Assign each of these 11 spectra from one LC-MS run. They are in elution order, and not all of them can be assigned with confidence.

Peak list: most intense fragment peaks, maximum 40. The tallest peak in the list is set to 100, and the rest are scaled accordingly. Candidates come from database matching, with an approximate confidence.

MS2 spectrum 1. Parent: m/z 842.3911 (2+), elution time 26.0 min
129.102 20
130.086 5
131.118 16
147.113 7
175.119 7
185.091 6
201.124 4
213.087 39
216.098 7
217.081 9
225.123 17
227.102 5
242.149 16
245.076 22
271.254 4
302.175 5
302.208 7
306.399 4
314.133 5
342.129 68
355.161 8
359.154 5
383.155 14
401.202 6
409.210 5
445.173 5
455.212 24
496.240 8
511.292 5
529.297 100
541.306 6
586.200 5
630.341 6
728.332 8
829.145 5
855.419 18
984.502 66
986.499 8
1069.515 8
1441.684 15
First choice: DEPDELPEQTPPTSK picked at isotope +1 0.99
Calculated mass: 1681.7683 Da
Intensity explained: 68%
Species: Phaeodactylum tricornutum
Precursor neutral mass: 1682.768 Da (M+1 peak)
Ions assigned: 529.297 (y5) | 342.129 (b3) | 984.502 (y9) | 213.087 (internal-PD) | 455.212 (internal-PDEL) | 245.076 (b2) | 129.102 (y1-H2O) | 217.081 (a2) | 355.161 (internal-PEQ) | 147.113 (y1) | 185.091 (internal-PD-CO) | 630.341 (y6) | 227.102 (internal-EP) | 314.133 (a3) | 511.292 (y5-H2O) | 586.200 (b5) | 130.086 (y1-NH3) | 359.154 (internal-EQT)

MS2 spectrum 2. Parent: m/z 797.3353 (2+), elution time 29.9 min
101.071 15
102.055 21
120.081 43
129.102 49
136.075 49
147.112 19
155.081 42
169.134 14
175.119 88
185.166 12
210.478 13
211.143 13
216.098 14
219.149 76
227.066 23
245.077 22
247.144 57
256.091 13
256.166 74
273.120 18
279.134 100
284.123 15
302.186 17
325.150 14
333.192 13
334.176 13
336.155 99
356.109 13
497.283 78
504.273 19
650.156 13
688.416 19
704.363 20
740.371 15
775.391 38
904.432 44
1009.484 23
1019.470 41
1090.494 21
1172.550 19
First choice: EDEEADEAAETLDR picked at isotope +1 0.99
Calculated mass: 1591.6486 Da
Intensity explained: 28%
Species: Phaeodactylum tricornutum
Precursor neutral mass: 1592.656 Da (M+1 peak)
Ions assigned: 175.119 (y1) | 904.432 (y8) | 1019.470 (y9) | 775.391 (y7) | 227.066 (b2-H2O) | 245.077 (b2) | 102.055 (a1) | 1090.494 (y10) | 704.363 (y6) | 504.273 (y4) | 273.120 (y2-NH3) | 356.109 (b3-H2O)

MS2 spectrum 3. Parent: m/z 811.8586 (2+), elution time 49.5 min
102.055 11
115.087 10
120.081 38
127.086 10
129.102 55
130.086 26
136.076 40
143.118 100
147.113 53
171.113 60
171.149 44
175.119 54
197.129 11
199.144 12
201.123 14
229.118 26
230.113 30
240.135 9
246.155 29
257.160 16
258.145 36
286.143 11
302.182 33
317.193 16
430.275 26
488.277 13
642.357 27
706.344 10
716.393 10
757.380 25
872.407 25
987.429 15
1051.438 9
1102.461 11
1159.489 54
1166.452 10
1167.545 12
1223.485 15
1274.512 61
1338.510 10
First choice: GLLDGDDDDM[Oxidation]ELAAR picked at isotope +1 0.99
Calculated mass: 1620.6937 Da
Intensity explained: 51%
Species: Phaeodactylum tricornutum
Precursor neutral mass: 1621.703 Da (M+1 peak)
Ions assigned: 143.118 (a2) | 1274.512 (y12-CH4SO) | 171.113 (b2) | 175.119 (y1) | 1159.489 (y11-CH4SO) | 246.155 (y2) | 642.357 (y6-CH4SO) | 430.275 (y4) | 872.407 (y8-CH4SO) | 757.380 (y7-CH4SO) | 317.193 (y3) | 1223.485 (y11) | 1102.461 (y10-CH4SO) | 102.055 (imm. E) | 1166.452 (y10) | 1338.510 (y12) | 706.344 (y6) | 1051.438 (y9)

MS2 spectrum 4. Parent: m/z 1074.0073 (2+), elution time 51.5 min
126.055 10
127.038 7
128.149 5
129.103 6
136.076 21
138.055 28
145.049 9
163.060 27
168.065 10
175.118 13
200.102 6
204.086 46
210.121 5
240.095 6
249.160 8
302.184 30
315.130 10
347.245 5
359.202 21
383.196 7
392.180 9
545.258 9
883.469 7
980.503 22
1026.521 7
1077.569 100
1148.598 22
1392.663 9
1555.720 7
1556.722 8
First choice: YLDAQYDEAPPPQLGEPSR picked at isotope +1 0.98
Calculated mass: 2145.0015 Da
Intensity explained: 57%
Species: Phaeodactylum tricornutum
Precursor neutral mass: 2146.000 Da (M+1 peak)
Ions assigned: 1077.569 (y10) | 1148.598 (y11) | 980.503 (y9) | 136.076 (imm. Y) | 359.202 (y3) | 175.118 (y1) | 315.130 (internal-DAQ) | 392.180 (b3) | 1392.663 (y13) | 545.258 (y5) | 249.160 (a2) | 1556.722 (y14 isotope) | 1555.720 (y14) | 883.469 (y8) | 200.102 (internal-AQ)

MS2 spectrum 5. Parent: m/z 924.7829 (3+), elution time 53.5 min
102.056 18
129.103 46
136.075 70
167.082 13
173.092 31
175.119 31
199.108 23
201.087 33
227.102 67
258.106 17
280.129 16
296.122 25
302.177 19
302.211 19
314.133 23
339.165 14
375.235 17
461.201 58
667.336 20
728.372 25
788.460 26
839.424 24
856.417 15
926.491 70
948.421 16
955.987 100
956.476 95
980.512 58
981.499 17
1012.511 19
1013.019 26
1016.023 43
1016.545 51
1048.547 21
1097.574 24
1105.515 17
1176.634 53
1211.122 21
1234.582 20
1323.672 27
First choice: AESPEYAIGLQN[Deamidated]M[Oxidation]RPEIQPPSSQGR 0.75 / AESPEYAIGLQ[Deamidated]NM[Oxidation]RPEIQPPSSQGR 0.10
Too few site-determining ions to place the modification firmly.
Species: Phaeodactylum tricornutum
Precursor neutral mass: 2771.327 Da
Ions assigned, taking the likeliest candidate: 956.476 (y17++) | 136.075 (imm. Y) | 201.087 (b2) | 173.092 (a2) | 175.119 (y1) | 1013.019 (y18++) | 728.372 (y7) | 1048.547 (y19++) | 1234.582 (y22-NH3++) | 102.056 (imm. E) | 856.417 (y8)

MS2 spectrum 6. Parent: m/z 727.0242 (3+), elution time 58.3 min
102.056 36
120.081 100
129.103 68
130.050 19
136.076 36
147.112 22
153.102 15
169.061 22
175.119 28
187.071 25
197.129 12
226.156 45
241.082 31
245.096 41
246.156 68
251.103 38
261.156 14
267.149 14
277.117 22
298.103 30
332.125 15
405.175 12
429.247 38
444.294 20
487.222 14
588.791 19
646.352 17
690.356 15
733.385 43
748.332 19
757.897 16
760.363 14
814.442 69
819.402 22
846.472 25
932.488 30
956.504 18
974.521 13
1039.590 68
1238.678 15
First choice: EGEEAFFEGAAPKPAVVSDAR picked at isotope +2 0.90
Calculated mass: 2176.0437 Da
Intensity explained: 48%
Species: Phaeodactylum tricornutum
Precursor neutral mass: 2178.051 Da (M+2 peak)
Ions assigned: 120.081 (imm. F) | 814.442 (y8) | 1039.590 (y10) | 246.156 (y2) | 226.156 (internal-PK) | 102.056 (a1) | 298.103 (b3-H2O) | 175.119 (y1) | 187.071 (b2) | 169.061 (b2-H2O) | 277.117 (internal-FE) | 646.352 (y6) | 757.897 (y15++) | 1238.678 (y13) | 405.175 (internal-FEGA)

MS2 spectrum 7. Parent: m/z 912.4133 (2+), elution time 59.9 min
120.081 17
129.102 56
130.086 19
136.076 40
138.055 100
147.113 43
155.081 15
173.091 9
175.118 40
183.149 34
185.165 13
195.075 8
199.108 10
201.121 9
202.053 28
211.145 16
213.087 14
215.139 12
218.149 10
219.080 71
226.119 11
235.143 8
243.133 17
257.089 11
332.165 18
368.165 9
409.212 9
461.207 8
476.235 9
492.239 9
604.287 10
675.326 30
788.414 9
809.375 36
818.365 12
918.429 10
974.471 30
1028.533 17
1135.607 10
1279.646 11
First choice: AM[Oxidation]LEEDAEELAQEEAK picked at isotope +2 0.99
Calculated mass: 1820.7986 Da
Intensity explained: 36%
Species: Phaeodactylum tricornutum
Precursor neutral mass: 1822.812 Da (M+2 peak)
Ions assigned: 219.080 (b2) | 129.102 (y1-H2O) | 147.113 (y1) | 675.326 (y6) | 130.086 (y1-NH3) | 332.165 (b3) | 155.081 (b2-CH4SO) | 218.149 (y2) | 604.287 (y5) | 788.414 (y7) | 201.121 (y2-NH3) | 476.235 (y4) | 461.207 (b4)

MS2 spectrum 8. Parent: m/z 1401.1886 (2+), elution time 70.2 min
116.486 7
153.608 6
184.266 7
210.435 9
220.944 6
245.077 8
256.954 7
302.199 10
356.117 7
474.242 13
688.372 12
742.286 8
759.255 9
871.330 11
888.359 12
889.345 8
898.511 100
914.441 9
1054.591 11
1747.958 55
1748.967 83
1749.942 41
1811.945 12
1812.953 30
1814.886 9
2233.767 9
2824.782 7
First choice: GTDEEENLVPGQVMTQGDPITINANR picked at isotope +3 0.55
Precursor neutral mass: 2800.363 Da (M+3 peak)
Ions assigned: 898.511 (y8) | 474.242 (y4) | 688.372 (y6) | 888.359 (b8) | 871.330 (b8-NH3)

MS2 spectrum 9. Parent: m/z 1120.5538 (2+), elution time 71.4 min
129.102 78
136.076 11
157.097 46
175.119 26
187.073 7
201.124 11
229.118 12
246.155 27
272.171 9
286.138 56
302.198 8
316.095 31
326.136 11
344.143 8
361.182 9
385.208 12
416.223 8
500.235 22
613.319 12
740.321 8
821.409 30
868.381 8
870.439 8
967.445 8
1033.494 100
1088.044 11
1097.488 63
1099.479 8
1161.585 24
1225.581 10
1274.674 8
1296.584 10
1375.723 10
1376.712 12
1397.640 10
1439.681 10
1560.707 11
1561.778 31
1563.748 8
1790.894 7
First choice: GVEVDIGETLKPDEYIGM[Oxidation]TR picked at isotope +2 0.90
Calculated mass: 2237.0886 Da
Intensity explained: 76%
Species: Phaeodactylum tricornutum
Precursor neutral mass: 2239.093 Da (M+2 peak)
Ions assigned: 1033.494 (y9-CH4SO) | 129.102 (a2) | 1097.488 (y9) | 286.138 (b3) | 157.097 (b2) | 1561.778 (y14-CH4SO) | 821.409 (y7-CH4SO) | 175.119 (y1) | 1161.585 (y10-CH4SO) | 500.235 (b5) | 229.118 (internal-VE) | 613.319 (b6) | 385.208 (b4) | 136.076 (imm. Y) | 326.136 (internal-EVD-H2O) | 201.124 (internal-VE-CO) | 1375.723 (y12-CH4SO) | 1225.581 (y10) | 1274.674 (y11-CH4SO) | 344.143 (internal-EVD) | 868.381 (y7-NH3) | 416.223 (y4-CH4SO) | 187.073 (internal-GE)

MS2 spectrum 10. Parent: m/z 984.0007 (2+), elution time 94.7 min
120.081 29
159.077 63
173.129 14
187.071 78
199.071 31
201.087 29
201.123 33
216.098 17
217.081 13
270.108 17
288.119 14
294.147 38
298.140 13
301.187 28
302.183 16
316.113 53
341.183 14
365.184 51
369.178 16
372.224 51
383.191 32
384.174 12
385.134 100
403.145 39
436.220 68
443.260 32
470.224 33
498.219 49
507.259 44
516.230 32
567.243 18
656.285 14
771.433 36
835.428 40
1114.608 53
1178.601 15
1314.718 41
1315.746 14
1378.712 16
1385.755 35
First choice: DAESLASIETISQLAAAM[Oxidation]K picked at isotope +2 0.99
Calculated mass: 1963.9772 Da
Intensity explained: 84%
Species: Phaeodactylum tricornutum
Precursor neutral mass: 1965.987 Da (M+2 peak)
Ions assigned: 385.134 (b4-H2O) | 187.071 (b2) | 436.220 (y4) | 159.077 (a2) | 316.113 (b3) | 1114.608 (y11-CH4SO) | 372.224 (y4-CH4SO) | 365.184 (y3) | 498.219 (b5-H2O) | 507.259 (y5) | 1314.718 (y13-CH4SO) | 835.428 (y8) | 403.145 (b4) | 294.147 (y2) | 771.433 (y8-CH4SO) | 1385.755 (y14-CH4SO) | 201.123 (internal-SL) | 443.260 (y5-CH4SO) | 516.230 (b5) | 199.071 (internal-ES-H2O) | 201.087 (internal-AE) | 301.187 (y3-CH4SO) | 216.098 (internal-SQ) | 1378.712 (y13) | 1178.601 (y11) | 173.129 (internal-SL-CO) | 656.285 (b7-H2O) | 288.119 (a3) | 217.081 (internal-ES)

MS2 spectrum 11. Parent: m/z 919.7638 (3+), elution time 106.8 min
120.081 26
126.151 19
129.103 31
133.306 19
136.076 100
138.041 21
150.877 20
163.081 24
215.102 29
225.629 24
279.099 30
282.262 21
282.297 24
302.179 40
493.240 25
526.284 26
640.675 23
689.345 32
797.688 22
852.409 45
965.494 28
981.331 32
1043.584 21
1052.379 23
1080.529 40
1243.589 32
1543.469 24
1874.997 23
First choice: VDFDKYM[Oxidation]AEIN[Deamidated]GIYDLYDLENAK picked at isotope +1 0.60 / VDFDKYM[Oxidation]AEINGIYDLYDLENAK picked at isotope +2 0.30
The 1 Da shift has two readings: isotope or deamidation.
Species: Phaeodactylum tricornutum
Precursor neutral mass: 2756.270 Da (M+1 peak)
Ions assigned, taking the likeliest candidate: 136.076 (imm. Y) | 852.409 (y7) | 1080.529 (y9) | 1243.589 (y10) | 689.345 (y6) | 129.103 (y1-H2O) | 279.099 (internal-YD) | 215.102 (b2) | 965.494 (y8) | 120.081 (imm. F)

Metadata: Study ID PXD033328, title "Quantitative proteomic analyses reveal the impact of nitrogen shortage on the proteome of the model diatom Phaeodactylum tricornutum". Sampled organism(s): Phaeodactylum tricornutum. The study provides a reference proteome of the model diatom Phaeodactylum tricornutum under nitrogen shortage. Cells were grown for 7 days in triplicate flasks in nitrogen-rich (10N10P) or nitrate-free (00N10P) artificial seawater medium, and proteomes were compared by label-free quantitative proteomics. Conditions of this sample: strain: Pt1 CCMP2561; material: cells; time: 7 days. Proteolysis was carried out with trypsin. MS/MS on Q Exactive HF, fragmentation by HCD.